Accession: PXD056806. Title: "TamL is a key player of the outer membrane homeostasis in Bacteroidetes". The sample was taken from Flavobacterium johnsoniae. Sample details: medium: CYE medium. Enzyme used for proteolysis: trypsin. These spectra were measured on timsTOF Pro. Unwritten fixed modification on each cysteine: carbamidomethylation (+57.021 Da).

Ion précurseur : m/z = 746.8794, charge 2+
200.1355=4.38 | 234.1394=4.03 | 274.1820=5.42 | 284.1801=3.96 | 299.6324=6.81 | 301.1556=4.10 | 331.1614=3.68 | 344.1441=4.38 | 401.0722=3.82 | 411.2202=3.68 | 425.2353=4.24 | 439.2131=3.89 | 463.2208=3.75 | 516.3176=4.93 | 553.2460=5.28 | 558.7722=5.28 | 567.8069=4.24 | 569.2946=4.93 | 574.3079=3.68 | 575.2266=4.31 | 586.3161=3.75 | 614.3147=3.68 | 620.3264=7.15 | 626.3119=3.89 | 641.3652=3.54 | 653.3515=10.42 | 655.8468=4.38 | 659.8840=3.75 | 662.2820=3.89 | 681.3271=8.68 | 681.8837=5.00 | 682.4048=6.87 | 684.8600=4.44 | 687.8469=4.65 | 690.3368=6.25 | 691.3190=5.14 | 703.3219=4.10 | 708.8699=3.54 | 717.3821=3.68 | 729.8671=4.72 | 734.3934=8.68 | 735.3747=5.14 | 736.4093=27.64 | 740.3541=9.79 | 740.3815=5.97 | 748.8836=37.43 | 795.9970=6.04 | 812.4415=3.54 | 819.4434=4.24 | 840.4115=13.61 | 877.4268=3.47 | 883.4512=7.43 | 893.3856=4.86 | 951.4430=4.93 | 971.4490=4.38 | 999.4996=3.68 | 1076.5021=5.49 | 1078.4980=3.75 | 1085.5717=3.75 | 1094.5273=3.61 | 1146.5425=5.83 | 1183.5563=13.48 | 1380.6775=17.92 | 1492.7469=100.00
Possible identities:
#1 IPVDVEYLNTDSK (strong, 90%)
Modified residues: none
Molecular formula: C66H105N15O24
Monoisotopic mass: 1491.7457 Da
Error: -1.0 ppm
Matched intensity: 33%
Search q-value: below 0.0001
Source protein: Starch-binding associating with outer membrane (SAMN05444388_10451, A0A1M5M536)
Location: 31-43
Species: Flavobacterium johnsoniae
Assigned peaks:
- y7, 840.4115
- y10, 1183.5563
- y12(2+), 690.3368
- b4, 425.2353
- b6, 653.3515
- y3-H2O, 331.1614
- y8-H2O, 951.4430
- y12-H2O(2+), 681.3271
- p, 1492.7469